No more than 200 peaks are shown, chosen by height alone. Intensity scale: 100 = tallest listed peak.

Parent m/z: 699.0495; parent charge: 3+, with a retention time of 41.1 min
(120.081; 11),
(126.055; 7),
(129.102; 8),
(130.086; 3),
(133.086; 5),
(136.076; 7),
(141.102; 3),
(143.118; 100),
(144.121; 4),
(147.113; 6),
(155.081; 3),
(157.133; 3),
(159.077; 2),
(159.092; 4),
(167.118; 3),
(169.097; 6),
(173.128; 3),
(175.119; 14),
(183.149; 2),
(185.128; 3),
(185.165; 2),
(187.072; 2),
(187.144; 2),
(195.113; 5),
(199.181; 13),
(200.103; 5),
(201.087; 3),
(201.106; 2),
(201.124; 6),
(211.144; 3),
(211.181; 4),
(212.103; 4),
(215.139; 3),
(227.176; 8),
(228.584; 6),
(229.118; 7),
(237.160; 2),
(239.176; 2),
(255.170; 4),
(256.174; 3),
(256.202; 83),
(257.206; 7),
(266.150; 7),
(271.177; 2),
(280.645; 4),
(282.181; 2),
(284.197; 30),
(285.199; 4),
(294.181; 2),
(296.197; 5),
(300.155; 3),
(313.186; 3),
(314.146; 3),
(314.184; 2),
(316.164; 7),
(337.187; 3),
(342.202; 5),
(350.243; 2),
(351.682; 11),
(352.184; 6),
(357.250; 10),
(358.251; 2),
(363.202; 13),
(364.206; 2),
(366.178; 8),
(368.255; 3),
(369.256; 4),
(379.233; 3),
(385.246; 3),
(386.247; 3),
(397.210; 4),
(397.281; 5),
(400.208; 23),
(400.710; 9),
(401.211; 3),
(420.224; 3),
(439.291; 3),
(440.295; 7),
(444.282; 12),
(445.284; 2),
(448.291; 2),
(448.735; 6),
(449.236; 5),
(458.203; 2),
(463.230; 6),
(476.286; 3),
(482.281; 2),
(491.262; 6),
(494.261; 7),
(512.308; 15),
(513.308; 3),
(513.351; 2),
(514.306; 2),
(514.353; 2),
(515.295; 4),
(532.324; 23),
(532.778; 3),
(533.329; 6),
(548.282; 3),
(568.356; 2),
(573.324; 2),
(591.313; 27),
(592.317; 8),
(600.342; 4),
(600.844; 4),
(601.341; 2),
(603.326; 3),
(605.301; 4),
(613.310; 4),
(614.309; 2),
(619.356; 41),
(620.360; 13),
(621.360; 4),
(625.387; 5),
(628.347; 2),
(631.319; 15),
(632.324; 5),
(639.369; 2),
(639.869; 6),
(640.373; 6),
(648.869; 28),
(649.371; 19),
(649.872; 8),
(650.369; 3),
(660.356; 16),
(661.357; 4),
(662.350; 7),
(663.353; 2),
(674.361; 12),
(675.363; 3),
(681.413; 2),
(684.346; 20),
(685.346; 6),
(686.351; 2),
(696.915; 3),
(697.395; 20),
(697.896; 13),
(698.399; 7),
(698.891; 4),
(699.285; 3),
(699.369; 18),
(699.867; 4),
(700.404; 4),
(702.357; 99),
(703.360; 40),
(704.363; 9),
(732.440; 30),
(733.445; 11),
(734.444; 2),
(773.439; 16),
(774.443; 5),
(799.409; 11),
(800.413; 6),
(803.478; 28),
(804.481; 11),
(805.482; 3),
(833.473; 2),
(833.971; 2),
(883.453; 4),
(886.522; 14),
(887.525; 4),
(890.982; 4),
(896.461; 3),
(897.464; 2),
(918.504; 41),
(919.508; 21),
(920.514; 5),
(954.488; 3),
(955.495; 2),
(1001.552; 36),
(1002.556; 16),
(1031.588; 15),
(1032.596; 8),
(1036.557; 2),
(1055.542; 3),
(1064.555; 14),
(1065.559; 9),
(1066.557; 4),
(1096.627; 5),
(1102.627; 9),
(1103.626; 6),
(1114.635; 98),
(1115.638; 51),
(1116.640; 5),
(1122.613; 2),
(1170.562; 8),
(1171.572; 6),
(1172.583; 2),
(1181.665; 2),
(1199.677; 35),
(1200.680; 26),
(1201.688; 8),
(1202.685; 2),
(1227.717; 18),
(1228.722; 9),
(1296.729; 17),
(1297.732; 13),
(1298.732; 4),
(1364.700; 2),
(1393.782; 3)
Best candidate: PGGPGPPAAPPPALDALSPFLR
Certainty: 0.99
Also possible: n/a
Mods: none
Molecular formula: C98H151N25O26
Precursor mass error: +0.2 ppm
Explained intensity: 49%
Cleavages seen: 16 of 21
Source protein: Nck-associated protein 5-like (NCKAP5L, Q9HCH0)
Protein positions: 164-185
Taxon: Homo sapiens
Ion assignments: 120.081 = imm. F; 155.081 = b2; 175.119 = y1; 212.103 = b3; 266.150 = PPA internal; 271.177 = y2-NH3; 282.181 = PAL internal; 300.155 = ALD internal; 337.187 = PPAA internal; 363.202 = APPP internal; 364.206 = APPP internal iso1; 366.178 = b5; 379.233 = PPAL internal; 397.210 = PALD internal; 420.224 = PGPPA internal; 463.230 = b6; 476.286 = PPPAL internal; 491.262 = PGPPAA internal; 494.261 = PPALD internal; 515.295 = y4-NH3; 532.324 = y4; 533.329 = y4 iso1; 591.313 = PPPALD internal; 592.317 = PPPALD internal iso1; 600.342 = y11++; 600.844 = y11++ iso1; 601.341 = y11++ iso2; 603.326 = a8; 613.310 = b8-H2O; 614.309 = b8-H2O iso1; 619.356 = y5; 620.360 = y5 iso1; 621.360 = y5 iso2; 631.319 = b8; 632.324 = b8 iso1; 639.869 = y12-H2O++; 640.373 = y12-H2O++ iso1; 648.869 = y12++; 649.371 = y12++ iso1; 649.872 = y12++ iso2; 650.369 = y12++ iso3; 674.361 = a9; 675.363 = a9 iso1; 684.346 = b9-H2O; 685.346 = b9-H2O iso1; 686.351 = b9-H2O iso2; 697.395 = y13++; 697.896 = y13++ iso1; 698.399 = y13++ iso2; 702.357 = b9; 703.360 = b9 iso1; 704.363 = b9 iso2; 732.440 = y6; 733.445 = y6 iso1; 734.444 = y6 iso2; 799.409 = b10; 800.413 = b10 iso1; 803.478 = y7; 804.481 = y7 iso1; 805.482 = y7 iso2; 896.461 = b11; 897.464 = b11 iso1; 918.504 = y8; 919.508 = y8 iso1; 920.514 = y8 iso2; 1031.588 = y9; 1032.596 = y9 iso1; 1036.557 = a13; 1064.555 = b13; 1065.559 = b13 iso1; 1066.557 = b13 iso2; 1102.627 = y10; 1103.626 = y10 iso1; 1181.665 = y11-H2O; 1199.677 = y11; 1200.680 = y11 iso1; 1201.688 = y11 iso2; 1202.685 = y11 iso3; 1296.729 = y12; 1297.732 = y12 iso1; 1298.732 = y12 iso2; 1393.782 = y13

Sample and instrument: The sample originates from Homo sapiens. Recorded for this sample: material: stress granule immunoprecipitate; genotype: FUS P525L; treatment: anti-GFP pull-down (GFP-G3BP1); stress: sodium arsenite 0.5 mM. Proteolysis: trypsin. Acquisition: HCD on Orbitrap Exploris 480.